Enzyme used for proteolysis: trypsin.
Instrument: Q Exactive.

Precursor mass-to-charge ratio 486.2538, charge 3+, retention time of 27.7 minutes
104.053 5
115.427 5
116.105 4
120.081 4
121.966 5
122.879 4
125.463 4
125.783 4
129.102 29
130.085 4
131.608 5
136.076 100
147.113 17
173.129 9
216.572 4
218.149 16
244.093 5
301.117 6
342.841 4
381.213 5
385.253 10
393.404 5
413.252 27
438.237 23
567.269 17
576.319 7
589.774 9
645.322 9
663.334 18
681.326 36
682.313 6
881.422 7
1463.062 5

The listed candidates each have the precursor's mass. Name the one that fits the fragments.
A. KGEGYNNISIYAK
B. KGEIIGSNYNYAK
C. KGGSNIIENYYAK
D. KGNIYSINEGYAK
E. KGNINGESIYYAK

D, peptide KGNIYSINEGYAK.

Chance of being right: 99%
Annotation: 129.102 = y1-18, 130.085 = y1-17, 136.076 = immonium Y, 147.113 = y1, 218.149 = y2, 244.093 = NE internal, 301.117 = NEG internal, 381.213 = y3, 385.253 = a4, 413.252 = b4, 438.237 = y4, 567.269 = y5, 576.319 = b5, 663.334 = b6, 681.326 = y6, 881.422 = y8